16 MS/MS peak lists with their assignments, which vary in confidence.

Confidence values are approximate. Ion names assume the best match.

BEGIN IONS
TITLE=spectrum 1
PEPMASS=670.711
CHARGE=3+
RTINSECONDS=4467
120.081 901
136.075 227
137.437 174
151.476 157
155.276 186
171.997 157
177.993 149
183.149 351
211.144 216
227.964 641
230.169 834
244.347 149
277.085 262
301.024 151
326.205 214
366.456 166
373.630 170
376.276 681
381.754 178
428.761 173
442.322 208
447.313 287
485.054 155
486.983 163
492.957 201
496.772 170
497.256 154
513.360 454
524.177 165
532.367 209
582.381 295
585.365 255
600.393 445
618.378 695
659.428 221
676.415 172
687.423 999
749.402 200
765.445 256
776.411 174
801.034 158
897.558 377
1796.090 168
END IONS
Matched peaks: 376.276 [y1+], 447.313 [y2+], 618.378 [y4+], 765.445 [y5+], 442.322 [b2+], 513.360 [b3+], 600.393 [b4+], 687.423 [b5+], 897.558 [b7+], 582.381 [b4-H2O+], 659.428 [a5+], 183.149 [PI-CO internal], 211.144 [PI internal], 277.085 [M[Oxidation]E internal], 120.081 [imm F], 230.169 [whole tag]
First choice: [TMT6plex]-VLASSPIM[Oxidation]EAFGNAK[TMT6plex] with an M+1 precursor, probability 99%
Formula: C84[13C]8H151N19[15N]2O26S | Explained intensity: 59% | Bond coverage: 9 of 14 | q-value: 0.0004

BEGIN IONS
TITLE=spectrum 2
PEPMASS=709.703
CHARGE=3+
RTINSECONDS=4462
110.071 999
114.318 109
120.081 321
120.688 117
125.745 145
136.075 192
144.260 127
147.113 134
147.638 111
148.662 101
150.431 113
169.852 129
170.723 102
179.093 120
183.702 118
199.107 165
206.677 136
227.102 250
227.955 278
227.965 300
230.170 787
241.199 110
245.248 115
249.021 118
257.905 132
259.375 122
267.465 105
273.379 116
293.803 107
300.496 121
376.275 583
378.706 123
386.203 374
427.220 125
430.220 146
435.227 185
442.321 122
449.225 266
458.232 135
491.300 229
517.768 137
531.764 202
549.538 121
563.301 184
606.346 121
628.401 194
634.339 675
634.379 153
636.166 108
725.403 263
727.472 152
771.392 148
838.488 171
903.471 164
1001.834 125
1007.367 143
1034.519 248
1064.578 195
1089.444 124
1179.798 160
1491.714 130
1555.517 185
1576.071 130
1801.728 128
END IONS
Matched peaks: 376.275 [y1+], 491.300 [y2+], 725.403 [y4+], 838.488 [y5+], 1064.578 [y7+], 563.301 [b3+], 634.339 [b4+], 771.392 [b5+], 386.203 [b5++], 458.232 [b7++], 531.764 [b8++], 449.225 [b7-H2O++], 606.346 [a4+], 427.220 [PEIS internal], 110.071 [imm H], 120.081 [imm F], 230.170 [whole tag]
First choice: [TMT6plex]-GEFAHSGFPEISFDK[TMT6plex] with an M+1 precursor, probability 99%
Formula: C93[13C]8H146N20[15N]2O28 | Explained intensity: 46% | Bond coverage: 9 of 14 | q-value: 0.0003 | Source protein: Probable DNA mismatch repair protein Msh6 (Msh6, Q9VUM0) | Position in protein: 309-323

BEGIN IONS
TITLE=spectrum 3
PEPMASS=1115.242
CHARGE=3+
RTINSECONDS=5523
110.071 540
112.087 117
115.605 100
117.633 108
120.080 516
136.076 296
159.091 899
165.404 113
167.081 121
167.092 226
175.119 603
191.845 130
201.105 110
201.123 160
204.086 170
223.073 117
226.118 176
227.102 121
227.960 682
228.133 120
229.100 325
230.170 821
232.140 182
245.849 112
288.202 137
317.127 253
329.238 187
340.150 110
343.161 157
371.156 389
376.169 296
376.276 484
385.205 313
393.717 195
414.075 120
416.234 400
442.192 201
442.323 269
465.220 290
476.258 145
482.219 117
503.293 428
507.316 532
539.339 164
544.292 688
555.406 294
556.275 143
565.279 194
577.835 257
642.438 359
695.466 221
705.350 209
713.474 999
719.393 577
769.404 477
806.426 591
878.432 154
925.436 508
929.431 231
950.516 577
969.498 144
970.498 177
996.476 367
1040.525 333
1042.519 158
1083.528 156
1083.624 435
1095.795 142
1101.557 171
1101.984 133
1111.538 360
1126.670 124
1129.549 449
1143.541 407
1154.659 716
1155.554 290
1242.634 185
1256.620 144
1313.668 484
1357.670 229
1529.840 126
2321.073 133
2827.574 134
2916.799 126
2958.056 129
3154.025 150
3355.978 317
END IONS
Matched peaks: 376.276 [y1+], 507.316 [y2+], 719.393 [y4+], 806.426 [y5+], 969.498 [y6+], 1040.525 [y7+], 1155.554 [y8+], 329.238 [b1+], 442.323 [b2+], 555.406 [b3+], 642.438 [b4+], 713.474 [b5+], 1083.624 [b9+], 1154.659 [b10+], 695.466 [b5-H2O+], 1126.670 [a10+], 317.127 [VC[Carbamidomethyl]G internal], 343.161 [NLD internal], 371.156 [PSAD internal], 442.192 [PSADA internal], 120.080 [imm F], 136.076 [imm Y], 230.170 [whole tag], 970.498 [y6+ isotope]
First choice: [TMT6plex]-VIISAPSADAPM[Oxidation]FVC[Carbamidomethyl]GVNLDAYSPDMK[TMT6plex] with an M+1 precursor, probability 75% / [TMT6plex]-VIISAPSADAP[Oxidation]MFVC[Carbamidomethyl]GVNLDAYSPDMK[TMT6plex] with an M+1 precursor, probability 10%
These differ only in where the modification sits.
Source protein: Glyceraldehyde-3-phosphate dehydrogenase 1 (Gapdh1, P07486) | Position in protein: 116-142

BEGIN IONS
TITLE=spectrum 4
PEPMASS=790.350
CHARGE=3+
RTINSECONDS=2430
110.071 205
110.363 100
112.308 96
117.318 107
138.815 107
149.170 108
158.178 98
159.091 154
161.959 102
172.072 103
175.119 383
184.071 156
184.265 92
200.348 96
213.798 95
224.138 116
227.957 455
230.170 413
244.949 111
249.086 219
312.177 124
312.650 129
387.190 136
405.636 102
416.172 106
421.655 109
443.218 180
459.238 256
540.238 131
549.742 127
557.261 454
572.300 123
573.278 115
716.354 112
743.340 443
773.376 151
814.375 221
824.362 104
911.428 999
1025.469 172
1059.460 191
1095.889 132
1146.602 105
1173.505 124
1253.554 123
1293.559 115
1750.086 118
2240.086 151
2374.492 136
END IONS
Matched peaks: 175.119 [y1+], 312.177 [y2+], 443.218 [y3+], 557.261 [y4+], 743.340 [y5+], 814.375 [y6+], 911.428 [y7+], 1025.469 [y8+], 1253.554 [y11+], 572.300 [b5+], 716.354 [b7+], 773.376 [b8+], 1059.460 [b12+], 1173.505 [b14+], 540.238 [y4-NH3+], 1293.559 [y12-NH3+], 172.072 [GN internal], 110.071 [imm H], 159.091 [imm W], 230.170 [whole tag]
First choice: [TMT6plex]-GGNGGSGGGGGN[Deamidated]GGGNNPAWNMHR, probability 90%
Formula: C91[13C]4H142N35[15N]O34S | Explained intensity: 56% | Bond coverage: 14 of 23 | Source protein: Trailer hitch, isoform H (tral, M9PF20) | Position in protein: 339-362

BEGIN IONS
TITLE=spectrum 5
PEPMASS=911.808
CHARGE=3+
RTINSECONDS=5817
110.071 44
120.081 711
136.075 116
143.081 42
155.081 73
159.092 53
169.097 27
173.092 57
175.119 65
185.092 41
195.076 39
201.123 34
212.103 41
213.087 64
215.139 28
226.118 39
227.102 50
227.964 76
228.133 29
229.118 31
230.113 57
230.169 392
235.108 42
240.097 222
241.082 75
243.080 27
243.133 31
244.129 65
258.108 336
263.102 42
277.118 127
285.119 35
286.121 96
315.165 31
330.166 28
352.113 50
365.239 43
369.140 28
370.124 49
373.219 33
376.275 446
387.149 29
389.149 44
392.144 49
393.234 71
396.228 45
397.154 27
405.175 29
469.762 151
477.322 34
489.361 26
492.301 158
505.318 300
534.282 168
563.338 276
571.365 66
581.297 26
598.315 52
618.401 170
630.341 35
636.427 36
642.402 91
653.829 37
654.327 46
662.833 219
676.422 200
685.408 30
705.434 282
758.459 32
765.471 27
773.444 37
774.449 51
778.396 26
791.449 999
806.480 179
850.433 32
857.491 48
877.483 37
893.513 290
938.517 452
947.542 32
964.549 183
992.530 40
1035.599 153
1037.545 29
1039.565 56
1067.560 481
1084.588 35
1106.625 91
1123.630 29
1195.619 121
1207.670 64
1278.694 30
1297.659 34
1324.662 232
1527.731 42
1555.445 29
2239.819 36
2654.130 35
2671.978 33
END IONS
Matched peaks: 376.275 [y1+], 505.318 [y2+], 618.401 [y3+], 705.434 [y4+], 806.480 [y5+], 893.513 [y6+], 964.549 [y7+], 1106.625 [y9+], 1207.670 [y10+], 393.234 [b1+], 492.301 [b2+], 563.338 [b3+], 676.422 [b4+], 791.449 [b5+], 938.517 [b6+], 1067.560 [b7+], 1195.619 [b8+], 1324.662 [b9+], 773.444 [b5-H2O+], 365.239 [a1+], 1039.565 [a7+], 143.081 [AA internal], 155.081 [AT-H2O internal], 173.092 [AT internal], 201.123 [SL internal], 212.103 [AAS-H2O internal], 215.139 [LE-CO internal], 226.118 [ATA-H2O internal], 229.118 [LD internal], 230.113 [AAS internal], 235.108 [DF-CO internal], 240.097 [EQ-H2O internal], 243.133 [LE internal], 244.129 [ATA internal], 258.108 [EQ internal], 263.102 [DF internal], 277.118 [FE internal], 315.165 [ATAA internal], 330.166 [SLE internal], 369.140 [EQE-H2O internal], 387.149 [EQE internal], 389.149 [QEM internal], 392.144 [DFE internal], 405.175 [FEQ internal], 120.081 [imm F], 136.075 [imm Y], 230.169 [whole tag]
First choice: [TMT6plex]-YVALDFEQEMATAAASTSLEK[TMT6plex], probability 99%
Formula: C115[13C]8H195N25[15N]2O40S | Explained intensity: 74% | Bond coverage: 18 of 20 | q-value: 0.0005

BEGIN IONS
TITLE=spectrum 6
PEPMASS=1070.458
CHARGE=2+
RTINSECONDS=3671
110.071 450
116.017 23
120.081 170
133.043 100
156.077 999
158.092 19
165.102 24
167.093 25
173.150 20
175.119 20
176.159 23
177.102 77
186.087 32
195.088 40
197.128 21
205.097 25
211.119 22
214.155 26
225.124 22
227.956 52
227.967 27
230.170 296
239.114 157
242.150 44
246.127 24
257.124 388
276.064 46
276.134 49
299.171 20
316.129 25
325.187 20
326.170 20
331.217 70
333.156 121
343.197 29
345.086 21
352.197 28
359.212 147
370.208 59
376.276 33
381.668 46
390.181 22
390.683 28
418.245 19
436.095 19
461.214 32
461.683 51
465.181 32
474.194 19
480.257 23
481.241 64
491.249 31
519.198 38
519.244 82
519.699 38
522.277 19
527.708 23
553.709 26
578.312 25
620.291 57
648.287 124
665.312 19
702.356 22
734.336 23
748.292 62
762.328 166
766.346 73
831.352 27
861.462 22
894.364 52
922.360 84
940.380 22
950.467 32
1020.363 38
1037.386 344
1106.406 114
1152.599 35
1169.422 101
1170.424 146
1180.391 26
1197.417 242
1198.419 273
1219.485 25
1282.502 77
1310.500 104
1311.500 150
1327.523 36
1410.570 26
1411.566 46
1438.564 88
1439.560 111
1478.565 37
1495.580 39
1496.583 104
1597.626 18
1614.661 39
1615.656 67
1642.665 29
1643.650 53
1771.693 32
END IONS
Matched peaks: 156.077 [y1+], 257.124 [y2+], 370.208 [y3+], 702.356 [y6+], 359.212 [b1+], 519.244 [b2+], 648.287 [b3+], 762.328 [b4+], 922.360 [b5+], 1037.386 [b6+], 1197.417 [b7+], 1310.500 [b8+], 1438.564 [b9+], 1495.580 [b10+], 239.114 [y2-H2O+], 352.197 [y3-H2O+], 480.257 [y4-H2O+], 481.241 [y4-NH3+], 1020.363 [b6-NH3+], 1180.391 [b7-NH3+], 1478.565 [b10-NH3+], 331.217 [a1+], 491.249 [a2+], 620.291 [a3+], 734.336 [a4+], 894.364 [a5+], 1169.422 [a7+], 1282.502 [a8+], 1410.570 [a9+], 158.092 [QG-CO internal], 177.102 [GF-CO internal], 186.087 [QG internal], 205.097 [GF internal], 214.155 [LQ-CO internal], 242.150 [LQ internal], 276.064 [C[Carbamidomethyl]D internal], 276.134 [FQ internal], 299.171 [LQG internal], 325.187 [QLT-H2O internal], 333.156 [QGF internal], 343.197 [QLT internal], 436.095 [C[Carbamidomethyl]DC[Carbamidomethyl] internal], 461.214 [QGFQ internal], 110.071 [imm H], 120.081 [imm F], 133.043 [imm C(cam)], 230.170 [whole tag], 1170.424 [a7+ isotope], 1198.419 [b7+ isotope], 1311.500 [b8+ isotope], 1439.560 [b9+ isotope]
First choice: [TMT6plex]-EC[Carbamidomethyl]ENC[Carbamidomethyl]DC[Carbamidomethyl]LQGFQLTH, probability 99%
Formula: C84[13C]4H135N24[15N]O31S3 | Explained intensity: 78% | Bond coverage: 13 of 14 | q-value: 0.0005 | Source protein: Tubulin beta-3 chain (betaTub60D, P08841) | Position in protein: 129-143

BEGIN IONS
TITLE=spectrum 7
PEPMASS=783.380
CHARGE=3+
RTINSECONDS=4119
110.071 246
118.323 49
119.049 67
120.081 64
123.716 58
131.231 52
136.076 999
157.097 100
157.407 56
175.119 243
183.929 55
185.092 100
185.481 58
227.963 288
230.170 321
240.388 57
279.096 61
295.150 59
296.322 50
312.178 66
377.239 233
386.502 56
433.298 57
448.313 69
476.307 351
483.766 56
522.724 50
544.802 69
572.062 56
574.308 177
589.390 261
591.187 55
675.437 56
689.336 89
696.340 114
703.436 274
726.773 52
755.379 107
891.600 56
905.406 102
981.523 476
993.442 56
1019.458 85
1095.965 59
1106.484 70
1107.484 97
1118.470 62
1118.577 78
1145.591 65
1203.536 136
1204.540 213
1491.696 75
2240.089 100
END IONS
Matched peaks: 175.119 [y1+], 312.178 [y2+], 574.308 [y4+], 689.336 [y5+], 905.406 [y7+], 1019.458 [y8+], 1106.484 [y9+], 1203.536 [y10+], 377.239 [b1+], 476.307 [b2+], 589.390 [b3+], 703.436 [b4+], 981.523 [b6+], 295.150 [y2-NH3+], 448.313 [a2+], 675.437 [a4+], 157.097 [PS-CO internal], 185.092 [PS internal], 279.096 [YD internal], 110.071 [imm H], 120.081 [imm F], 136.076 [imm Y], 230.170 [whole tag], 1107.484 [y9+ isotope], 1204.540 [y10+ isotope]
First choice: [TMT6plex]-FVINYDYPSNSEDYVHR with an M+1 precursor, probability 99%
Formula: C104[13C]4H152N25[15N]O33 | Explained intensity: 71% | Bond coverage: 13 of 16 | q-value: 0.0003 | Source protein: RNA helicase (DmRH5, Q8MZI3) | Position in protein: 475-491

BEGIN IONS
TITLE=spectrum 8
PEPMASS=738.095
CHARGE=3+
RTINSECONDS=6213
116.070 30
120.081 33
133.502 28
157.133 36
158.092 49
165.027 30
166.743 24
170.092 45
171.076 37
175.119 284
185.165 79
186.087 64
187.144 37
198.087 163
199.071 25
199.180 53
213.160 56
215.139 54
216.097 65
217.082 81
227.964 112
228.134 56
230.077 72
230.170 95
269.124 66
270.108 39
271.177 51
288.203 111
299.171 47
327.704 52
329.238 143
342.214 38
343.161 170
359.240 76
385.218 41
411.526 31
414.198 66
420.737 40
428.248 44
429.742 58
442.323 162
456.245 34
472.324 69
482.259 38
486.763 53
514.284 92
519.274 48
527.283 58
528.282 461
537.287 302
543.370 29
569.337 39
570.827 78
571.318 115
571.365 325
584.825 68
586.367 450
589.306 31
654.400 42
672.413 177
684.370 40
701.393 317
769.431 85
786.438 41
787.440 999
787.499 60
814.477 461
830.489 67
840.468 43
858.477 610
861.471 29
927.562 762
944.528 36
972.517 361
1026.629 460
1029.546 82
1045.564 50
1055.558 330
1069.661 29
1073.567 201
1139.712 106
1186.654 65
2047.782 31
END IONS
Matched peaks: 175.119 [y1+], 288.203 [y2+], 359.240 [y3+], 472.324 [y4+], 586.367 [y5+], 701.393 [y6+], 814.477 [y7+], 927.562 [y8+], 1026.629 [y9+], 1139.712 [y10+], 329.238 [b1+], 442.323 [b2+], 571.365 [b3+], 672.413 [b4+], 787.440 [b5+], 858.477 [b6+], 972.517 [b7+], 1073.567 [b8+], 1186.654 [b9+], 158.092 [y1-NH3+], 271.177 [y2-NH3+], 342.214 [y3-NH3+], 569.337 [y5-NH3+], 684.370 [y6-NH3+], 654.400 [b4-H2O+], 769.431 [b5-H2O+], 840.468 [b6-H2O+], 1055.558 [b8-H2O+], 543.370 [a3+], 944.528 [a7+], 185.165 [LV-CO internal], 186.087 [AN internal], 187.144 [TL-CO internal], 198.087 [NT-H2O internal], 199.071 [TD-H2O internal], 213.160 [LV internal], 215.139 [TL internal], 216.097 [NT internal], 217.082 [TD internal], 228.134 [NL internal], 230.077 [DN internal], 299.171 [NLA internal], 343.161 [LDN internal], 414.198 [DNLA internal], 428.248 [NTLV internal], 456.245 [LLDN internal], 230.170 [whole tag]
First choice: [TMT6plex]-VLETDANTLVLLDNLAIR, probability 99%
Formula: C95[13C]4H171N24[15N]O31 | Explained intensity: 77% | Bond coverage: 17 of 17 | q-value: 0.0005 | Source protein: Dolichyl-diphosphooligosaccharide--protein glycosyltransferase 48 kDa subunit (Ost48, Q24319) | Position in protein: 19-36

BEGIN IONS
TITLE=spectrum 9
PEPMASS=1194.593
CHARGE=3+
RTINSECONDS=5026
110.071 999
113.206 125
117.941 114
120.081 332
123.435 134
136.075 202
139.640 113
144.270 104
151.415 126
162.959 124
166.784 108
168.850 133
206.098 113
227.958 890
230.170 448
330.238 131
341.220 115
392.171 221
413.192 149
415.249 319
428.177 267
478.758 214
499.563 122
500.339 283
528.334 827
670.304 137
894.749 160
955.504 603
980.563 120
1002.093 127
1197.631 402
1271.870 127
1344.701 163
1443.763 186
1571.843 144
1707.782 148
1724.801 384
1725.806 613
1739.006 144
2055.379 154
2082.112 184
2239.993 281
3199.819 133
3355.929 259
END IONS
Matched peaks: 392.171 [y3+], 1724.801 [y16+], 415.249 [b2+], 528.334 [b3+], 955.504 [b7+], 1197.631 [b9+], 1344.701 [b10+], 1443.763 [b11+], 1571.843 [b12+], 1707.782 [y16-NH3+], 330.238 [a1+], 500.339 [a3+], 413.192 [QFH internal], 428.177 [PSQD internal], 670.304 [PSQDLE internal], 110.071 [imm H], 120.081 [imm F], 136.075 [imm Y], 230.170 [whole tag], 1725.806 [y16+ isotope]
First choice: [TMT6plex]-QGLPSQDLEFVQFHPTGIYGAGC[Carbamidomethyl]LITEGC[Carbamidomethyl]R with an M+2 precursor, probability 90%
Formula: C155[13C]4H244N41[15N]O48S2 | Explained intensity: 62% | Bond coverage: 9 of 29 | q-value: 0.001 | Source protein: Succinate dehydrogenase [ubiquinone] flavoprotein subunit, mitochondrial (SdhA, Q94523) | Position in protein: 280-309

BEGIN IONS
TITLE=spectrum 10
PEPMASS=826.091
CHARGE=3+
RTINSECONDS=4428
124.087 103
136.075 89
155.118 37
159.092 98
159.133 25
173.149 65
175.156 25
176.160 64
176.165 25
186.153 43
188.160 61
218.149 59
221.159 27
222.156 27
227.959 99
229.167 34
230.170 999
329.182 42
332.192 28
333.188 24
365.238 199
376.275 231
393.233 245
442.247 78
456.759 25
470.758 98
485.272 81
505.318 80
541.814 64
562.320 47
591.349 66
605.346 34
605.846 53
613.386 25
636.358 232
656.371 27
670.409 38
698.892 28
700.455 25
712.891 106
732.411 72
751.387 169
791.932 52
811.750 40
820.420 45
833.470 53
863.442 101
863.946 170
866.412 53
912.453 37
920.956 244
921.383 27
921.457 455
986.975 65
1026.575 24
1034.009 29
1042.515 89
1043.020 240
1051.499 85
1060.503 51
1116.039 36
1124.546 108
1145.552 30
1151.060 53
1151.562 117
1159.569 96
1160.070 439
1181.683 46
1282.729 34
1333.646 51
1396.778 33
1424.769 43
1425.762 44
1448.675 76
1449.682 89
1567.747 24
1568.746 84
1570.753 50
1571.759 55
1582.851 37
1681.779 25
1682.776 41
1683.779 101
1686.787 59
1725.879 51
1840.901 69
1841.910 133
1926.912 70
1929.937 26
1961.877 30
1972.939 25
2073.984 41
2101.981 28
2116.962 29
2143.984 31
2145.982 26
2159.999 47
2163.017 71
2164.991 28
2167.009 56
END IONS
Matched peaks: 376.275 [y1+], 505.318 [y2+], 636.358 [y3+], 751.387 [y4+], 866.412 [y5+], 1042.515 [y15++], 393.233 [b1+], 732.411 [b4+], 605.346 [b8++], 1424.769 [b10+], 712.891 [b10++], 1725.879 [b12+], 863.442 [b12++], 1840.901 [b13+], 920.956 [b13++], 1034.009 [y15-NH3++], 365.238 [a1+], 1396.778 [a10+], 820.420 [parent-NH3+++], 329.182 [ITN internal], 136.075 [imm Y], 159.092 [imm W], 230.170 [whole tag], 863.946 [b12++ isotope], 921.457 [b13++ isotope], 1425.762 [b10+ isotope], 1841.910 [b13+ isotope]
First choice: [TMT6plex]-YPIEH[Carbamidomethyl]GIITNWDDMEK[TMT6plex], probability 70%

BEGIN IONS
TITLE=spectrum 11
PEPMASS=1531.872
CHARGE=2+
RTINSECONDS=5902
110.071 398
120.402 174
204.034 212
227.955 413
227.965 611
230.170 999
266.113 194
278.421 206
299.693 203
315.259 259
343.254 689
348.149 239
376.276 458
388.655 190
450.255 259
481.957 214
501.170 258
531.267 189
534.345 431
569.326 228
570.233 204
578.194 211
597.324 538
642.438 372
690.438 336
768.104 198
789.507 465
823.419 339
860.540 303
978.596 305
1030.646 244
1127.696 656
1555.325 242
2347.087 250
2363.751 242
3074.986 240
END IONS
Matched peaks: 376.276 [y1+], 534.345 [y3+], 690.438 [y5+], 1030.646 [y9+], 1127.696 [y10+], 343.254 [b1+], 642.438 [b4+], 789.507 [b5+], 860.540 [b6+], 315.259 [a1+], 230.170 [whole tag]
First choice: [TMT6plex]-IVSLFAEQNELQYAVPGGLIGVGTK[TMT6plex] with an M+1 precursor, probability 90%
Formula: C135[13C]8H231N31[15N]2O40 | Explained intensity: 44% | Bond coverage: 9 of 24 | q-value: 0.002 | Source protein: Eukaryotic translation initiation factor 2 subunit 3 (eIF2gamma, Q24208) | Position in protein: 317-341

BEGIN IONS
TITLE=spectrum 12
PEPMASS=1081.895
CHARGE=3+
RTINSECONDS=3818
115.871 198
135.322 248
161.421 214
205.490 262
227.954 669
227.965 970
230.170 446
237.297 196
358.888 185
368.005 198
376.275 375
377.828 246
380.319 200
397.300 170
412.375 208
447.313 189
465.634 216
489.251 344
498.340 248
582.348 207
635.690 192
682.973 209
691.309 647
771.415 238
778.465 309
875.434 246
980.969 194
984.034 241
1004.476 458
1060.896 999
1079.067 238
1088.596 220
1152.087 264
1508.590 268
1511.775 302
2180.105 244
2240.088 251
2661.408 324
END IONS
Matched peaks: 376.275 [y1+], 447.313 [y2+], 778.465 [y5+], 489.251 [b3+], 691.309 [b5+], 875.434 [b7+], 1004.476 [b8+], 230.170 [whole tag]
First choice: [TMT6plex]-SGDSDLAEPIAVRPTSETVM[Oxidation]YPAYAK[TMT6plex] with an M+1 precursor, probability 80% / [TMT6plex]-SGDSDLAEP[Oxidation]IAVRPTSETVMYPAYAK[TMT6plex] with an M+1 precursor, probability 5% / [TMT6plex]-SGDSDLAEPIAVRP[Oxidation]TSETVMYPAYAK[TMT6plex] with an M+1 precursor, probability 5%
These differ only in where the modification sits.

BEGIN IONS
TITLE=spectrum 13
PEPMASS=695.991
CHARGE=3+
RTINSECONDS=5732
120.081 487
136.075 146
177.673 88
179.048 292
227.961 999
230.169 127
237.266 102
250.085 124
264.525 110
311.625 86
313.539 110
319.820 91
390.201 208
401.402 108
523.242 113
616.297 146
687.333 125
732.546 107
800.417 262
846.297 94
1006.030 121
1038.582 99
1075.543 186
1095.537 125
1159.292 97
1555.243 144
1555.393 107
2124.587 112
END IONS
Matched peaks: 179.048 [y1+], 250.085 [y2+], 390.201 [b1+], 616.297 [b3+], 687.333 [b4+], 800.417 [b5+], 1075.543 [b7+], 120.081 [imm F], 230.169 [whole tag]
First choice: [TMT6plex]-C[Carbamidomethyl]PEALFQPSFLGMEAC[Carbamidomethyl], probability 90%
Formula: C89[13C]4H141N20[15N]O27S3 | Explained intensity: 40% | Bond coverage: 7 of 15 | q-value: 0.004 | Source protein: Actin-5C (Act5C, P10987) | Position in protein: 258-273

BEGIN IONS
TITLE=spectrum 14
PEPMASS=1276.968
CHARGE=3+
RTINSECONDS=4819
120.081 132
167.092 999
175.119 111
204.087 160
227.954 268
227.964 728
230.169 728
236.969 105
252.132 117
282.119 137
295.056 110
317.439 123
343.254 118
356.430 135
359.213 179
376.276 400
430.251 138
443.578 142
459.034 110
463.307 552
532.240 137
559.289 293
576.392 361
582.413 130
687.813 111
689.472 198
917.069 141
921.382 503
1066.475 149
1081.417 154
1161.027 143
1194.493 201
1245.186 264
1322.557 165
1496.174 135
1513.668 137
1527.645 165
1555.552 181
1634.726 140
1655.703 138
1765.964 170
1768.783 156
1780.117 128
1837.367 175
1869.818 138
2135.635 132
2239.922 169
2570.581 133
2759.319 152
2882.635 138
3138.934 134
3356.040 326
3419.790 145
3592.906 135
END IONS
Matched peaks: 376.276 [y1+], 463.307 [y2+], 576.392 [y3+], 689.472 [y4+], 359.213 [b1+], 430.251 [b2+], 559.289 [b3+], 921.382 [b6+], 1081.417 [b7+], 1194.493 [b8+], 1322.557 [b9+], 1161.027 [b18++], 1513.668 [b27++], 120.081 [imm F], 230.169 [whole tag]
First choice: [TMT6plex]-EAESC[Carbamidomethyl]DC[Carbamidomethyl]LQGFQLTHSLDGGTGSGMGTLLISK[TMT6plex] with an M+1 precursor, probability 90%
Formula: C155[13C]8H265N41[15N]2O56S3 | Explained intensity: 37% | Bond coverage: 13 of 31 | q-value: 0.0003 | Source protein: GH12877p (betaTub56D-RA, E0R982) | Position in protein: 132-163

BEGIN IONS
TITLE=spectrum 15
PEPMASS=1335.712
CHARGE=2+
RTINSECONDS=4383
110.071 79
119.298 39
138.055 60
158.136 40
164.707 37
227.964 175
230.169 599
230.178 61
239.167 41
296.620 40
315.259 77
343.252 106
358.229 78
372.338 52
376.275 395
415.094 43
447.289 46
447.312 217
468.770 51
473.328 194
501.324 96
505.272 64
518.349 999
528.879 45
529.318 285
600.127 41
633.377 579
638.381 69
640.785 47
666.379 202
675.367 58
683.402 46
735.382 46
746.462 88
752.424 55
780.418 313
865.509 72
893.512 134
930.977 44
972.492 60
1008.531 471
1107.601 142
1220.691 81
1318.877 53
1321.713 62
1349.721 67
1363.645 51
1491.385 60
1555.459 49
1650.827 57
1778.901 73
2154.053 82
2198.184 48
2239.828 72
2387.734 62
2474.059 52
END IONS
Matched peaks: 376.275 [y1+], 447.312 [y2+], 518.349 [y3+], 633.377 [y4+], 746.462 [y5+], 343.252 [b1+], 529.318 [b3+], 666.379 [b4+], 780.418 [b5+], 893.512 [b6+], 1008.531 [b7+], 1107.601 [b8+], 1220.691 [b9+], 1349.721 [b10+], 675.367 [b10++], 315.259 [a1+], 501.324 [a3+], 638.381 [a4+], 752.424 [a5+], 865.509 [a6+], 110.071 [imm H], 230.169 [whole tag]
First choice: [TMT6plex]-LGEHNIDVLEGNEQFIN[Deamidated]AAK[TMT6plex], probability 99%
Formula: C112[13C]8H190N28[15N]2O38 | Explained intensity: 71% | Bond coverage: 14 of 19 | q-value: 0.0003 | Source protein: Trypsin (P00761) | Position in protein: 58-77

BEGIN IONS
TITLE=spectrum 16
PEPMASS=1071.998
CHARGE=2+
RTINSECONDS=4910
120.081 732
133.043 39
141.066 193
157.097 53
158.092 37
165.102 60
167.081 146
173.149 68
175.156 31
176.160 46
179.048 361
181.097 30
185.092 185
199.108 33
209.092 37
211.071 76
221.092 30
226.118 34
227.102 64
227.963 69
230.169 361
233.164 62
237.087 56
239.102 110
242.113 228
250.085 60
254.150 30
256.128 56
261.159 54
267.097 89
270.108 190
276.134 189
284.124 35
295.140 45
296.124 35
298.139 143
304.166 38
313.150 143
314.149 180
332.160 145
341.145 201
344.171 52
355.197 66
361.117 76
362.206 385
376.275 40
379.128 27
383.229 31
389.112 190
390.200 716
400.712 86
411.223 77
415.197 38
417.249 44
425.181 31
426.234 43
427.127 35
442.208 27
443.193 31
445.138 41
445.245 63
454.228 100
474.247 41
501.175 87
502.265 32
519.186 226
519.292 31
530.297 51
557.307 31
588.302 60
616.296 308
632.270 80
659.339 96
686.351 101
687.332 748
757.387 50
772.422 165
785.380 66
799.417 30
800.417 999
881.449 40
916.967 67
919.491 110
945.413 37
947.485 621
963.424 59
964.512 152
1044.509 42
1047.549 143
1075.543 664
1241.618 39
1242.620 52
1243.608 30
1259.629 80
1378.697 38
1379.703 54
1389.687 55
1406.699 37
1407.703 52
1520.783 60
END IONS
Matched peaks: 390.200 [b1+], 616.296 [b3+], 687.332 [b4+], 800.417 [b5+], 947.485 [b6+], 1075.543 [b7+], 1259.629 [b9+], 1406.699 [b10+], 1241.618 [b9-H2O+], 362.206 [a1+], 588.302 [a3+], 659.339 [a4+], 772.422 [a5+], 919.491 [a6+], 1047.549 [a7+], 1378.697 [a10+], 157.097 [PS-CO internal], 167.081 [PS-H2O internal], 185.092 [PS internal], 199.108 [PE-CO internal], 209.092 [PE-H2O internal], 226.118 [QP internal], 227.102 [PE internal], 233.164 [LF-CO internal], 261.159 [LF internal], 276.134 [FQ internal], 295.140 [QPS-H2O internal], 298.139 [PEA internal], 313.150 [QPS internal], 314.149 [PSF-H2O internal], 332.160 [PSF internal], 361.117 [EAC[Carbamidomethyl] internal], 411.223 [PEAL internal], 445.245 [PSFL internal], 502.265 [PSFLG internal], 686.351 [PEALFQ internal], 120.081 [imm F], 133.043 [imm C(cam)], 230.169 [whole tag], 1242.620 [b9-H2O+ isotope], 1379.703 [a10+ isotope], 1407.703 [b10+ isotope]
First choice: [TMT6plex]-C[Carbamidomethyl]PEALFQPSFLGMEAC[Carbamidomethyl]G, probability 99%
Formula: C91[13C]4H144N21[15N]O28S3 | Explained intensity: 66% | Bond coverage: 8 of 16 | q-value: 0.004 | Source protein: Actin-5C (Act5C, P10987) | Position in protein: 258-274

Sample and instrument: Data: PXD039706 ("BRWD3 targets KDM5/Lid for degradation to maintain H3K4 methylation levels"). Sample from Drosophila melanogaster. Conditions of this sample: material: embryos; time: 18-24 h after egg laying; extract: anti-HA immunoprecipitation; mixed conditions: BRWD3-HA IP and Oregon-R control IP, 3 replicates each. The protease here was trypsin. MS instrument: Orbitrap Fusion | fragmentation: HCD.